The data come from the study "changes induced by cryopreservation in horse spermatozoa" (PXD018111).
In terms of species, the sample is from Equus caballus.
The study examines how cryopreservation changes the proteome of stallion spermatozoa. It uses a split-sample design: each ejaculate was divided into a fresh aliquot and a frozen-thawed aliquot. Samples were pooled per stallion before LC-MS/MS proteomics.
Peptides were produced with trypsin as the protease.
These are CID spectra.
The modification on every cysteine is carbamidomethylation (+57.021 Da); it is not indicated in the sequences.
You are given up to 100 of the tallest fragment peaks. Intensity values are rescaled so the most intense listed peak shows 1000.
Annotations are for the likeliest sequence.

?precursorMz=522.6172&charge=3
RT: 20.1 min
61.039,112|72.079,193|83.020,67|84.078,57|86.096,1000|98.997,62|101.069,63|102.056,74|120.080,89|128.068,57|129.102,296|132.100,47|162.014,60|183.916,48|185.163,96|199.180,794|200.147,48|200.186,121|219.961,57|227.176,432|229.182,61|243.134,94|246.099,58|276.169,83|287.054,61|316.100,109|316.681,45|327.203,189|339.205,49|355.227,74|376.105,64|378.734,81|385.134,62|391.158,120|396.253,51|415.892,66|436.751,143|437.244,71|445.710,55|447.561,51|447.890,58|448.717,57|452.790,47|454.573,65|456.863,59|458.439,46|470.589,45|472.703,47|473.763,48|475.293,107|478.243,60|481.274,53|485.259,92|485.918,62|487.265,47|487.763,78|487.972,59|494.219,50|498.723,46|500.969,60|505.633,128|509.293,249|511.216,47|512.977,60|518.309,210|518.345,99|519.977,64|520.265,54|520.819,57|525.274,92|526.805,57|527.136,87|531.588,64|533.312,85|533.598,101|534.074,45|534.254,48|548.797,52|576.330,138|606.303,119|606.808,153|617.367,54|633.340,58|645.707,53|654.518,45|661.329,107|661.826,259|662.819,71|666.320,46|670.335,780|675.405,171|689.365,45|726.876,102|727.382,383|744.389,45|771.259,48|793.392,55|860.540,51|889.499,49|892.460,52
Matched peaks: no assignments
Best match: no reliable match